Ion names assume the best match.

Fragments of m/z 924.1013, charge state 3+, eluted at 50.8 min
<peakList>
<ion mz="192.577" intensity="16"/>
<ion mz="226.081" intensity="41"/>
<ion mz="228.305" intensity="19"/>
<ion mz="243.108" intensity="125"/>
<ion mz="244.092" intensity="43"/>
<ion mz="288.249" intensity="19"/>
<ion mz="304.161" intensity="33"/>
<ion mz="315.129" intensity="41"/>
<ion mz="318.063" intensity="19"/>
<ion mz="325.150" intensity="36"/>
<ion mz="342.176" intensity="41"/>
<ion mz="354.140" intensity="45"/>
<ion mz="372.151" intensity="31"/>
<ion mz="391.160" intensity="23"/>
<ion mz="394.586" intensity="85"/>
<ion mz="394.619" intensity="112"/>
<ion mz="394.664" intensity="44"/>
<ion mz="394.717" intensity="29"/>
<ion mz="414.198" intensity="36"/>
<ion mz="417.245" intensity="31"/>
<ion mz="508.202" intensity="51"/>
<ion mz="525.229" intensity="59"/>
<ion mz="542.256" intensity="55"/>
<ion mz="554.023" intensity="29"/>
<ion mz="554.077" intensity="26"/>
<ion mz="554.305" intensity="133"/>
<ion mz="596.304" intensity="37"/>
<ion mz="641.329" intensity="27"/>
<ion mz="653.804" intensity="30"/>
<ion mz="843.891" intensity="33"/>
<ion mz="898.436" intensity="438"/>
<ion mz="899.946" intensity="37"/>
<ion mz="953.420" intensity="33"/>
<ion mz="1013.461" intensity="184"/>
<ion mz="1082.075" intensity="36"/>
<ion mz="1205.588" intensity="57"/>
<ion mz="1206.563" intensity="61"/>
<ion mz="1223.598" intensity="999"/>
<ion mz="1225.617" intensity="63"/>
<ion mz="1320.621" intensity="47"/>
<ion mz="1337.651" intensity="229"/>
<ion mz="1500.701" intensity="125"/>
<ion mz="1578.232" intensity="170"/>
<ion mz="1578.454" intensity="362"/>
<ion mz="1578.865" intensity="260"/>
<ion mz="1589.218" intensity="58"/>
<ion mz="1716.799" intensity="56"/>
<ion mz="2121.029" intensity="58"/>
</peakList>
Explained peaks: 226.081 int. EN-H2O, 243.108 int. NQ, 244.092 int. EN, 304.161 y2, 315.129 int. AEN, 342.176 y5 2+, 354.140 int. ENQ-H2O, 372.151 int. ENQ, 414.198 b4, 417.245 y3, 525.229 b5-NH3, 542.256 b5, 554.305 y4, 641.329 b6, 898.436 y7, 1013.461 y8, 1205.588 y10-H2O, 1206.563 y10-NH3, 1223.598 y10, 1320.621 y11-NH3, 1337.651 y11, 1500.701 y12, 1716.799 y14
Ranking:
1) VAENQVVDAGATDYNPLDSQEHIER, probability 99%
Modifications: none | Molecular formula: C116H180N34O45 | Share of listed intensity explained: 64% | Bond coverage: 13 of 24 | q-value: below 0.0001 | Observed mass: 2769.282 Da | Stretches of unproven order: V1-N4, V7-A11, T12-D13, P16-L17, S19-Q20, E24-R25

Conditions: Source species: Schistosoma mansoni. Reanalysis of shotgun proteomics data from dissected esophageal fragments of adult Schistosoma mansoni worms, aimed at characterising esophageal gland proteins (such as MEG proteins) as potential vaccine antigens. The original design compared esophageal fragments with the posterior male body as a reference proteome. Recorded for this sample: material: esophageal fragment of adult worm; time: adult, 45 days after mouse infection. Digestion: trypsin. The mass spectrometer was Q Exactive HF.